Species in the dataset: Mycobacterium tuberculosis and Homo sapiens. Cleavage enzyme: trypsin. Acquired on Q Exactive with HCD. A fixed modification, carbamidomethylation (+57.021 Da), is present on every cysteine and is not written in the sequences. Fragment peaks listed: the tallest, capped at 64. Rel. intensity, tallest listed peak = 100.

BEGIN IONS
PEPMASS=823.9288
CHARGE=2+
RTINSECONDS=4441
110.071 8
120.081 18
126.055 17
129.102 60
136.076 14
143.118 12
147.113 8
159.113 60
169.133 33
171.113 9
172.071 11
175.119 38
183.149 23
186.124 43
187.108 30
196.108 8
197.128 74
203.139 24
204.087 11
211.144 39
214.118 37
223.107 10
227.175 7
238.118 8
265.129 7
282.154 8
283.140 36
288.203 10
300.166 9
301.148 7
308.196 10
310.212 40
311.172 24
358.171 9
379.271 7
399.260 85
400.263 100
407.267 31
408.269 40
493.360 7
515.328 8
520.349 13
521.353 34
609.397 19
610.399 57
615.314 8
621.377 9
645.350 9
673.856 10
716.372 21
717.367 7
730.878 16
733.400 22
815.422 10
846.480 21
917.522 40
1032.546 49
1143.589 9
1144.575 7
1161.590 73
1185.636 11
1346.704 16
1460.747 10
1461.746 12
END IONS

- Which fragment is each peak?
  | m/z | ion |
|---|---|
| 175.119 | y1 +R |
| 288.203 | y2 +L |
| 515.328 | y4 +NL |
| 733.400 | y5 +W(diox) |
| 846.480 | y6 +I |
| 917.522 | y7 +A |
| 1032.546 | y8 +D |
| 1161.590 | y9 +E |
| 645.350 | y10++ +K |
| 1346.704 | y11 +G |
| 673.856 | y11++ |
| 1460.747 | y12 +N |
| 730.878 | y12++ |
| 187.108 | b2 +SV |
| 301.148 | b3 +N |
| 358.171 | b4 +G |
| 615.314 | b6 +KE |
| 716.372 | y5-NH3 |
| 1143.589 | y9-H2O |
| 1144.575 | y9-NH3 |
| 283.140 | b3-H2O |
| 159.113 | a2 |
| 815.422 | p-NH3++ |
| 300.166 | int. NGK |
| 1461.746 | y12 isotope |

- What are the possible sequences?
  1) SVNGKEDAIW(diox)NLLR [fairly confident]

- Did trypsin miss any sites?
  1 in total, after K5.

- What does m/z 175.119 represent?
  The m/z 175.119 peak is y1, meaning the last residue (R), charge 1+.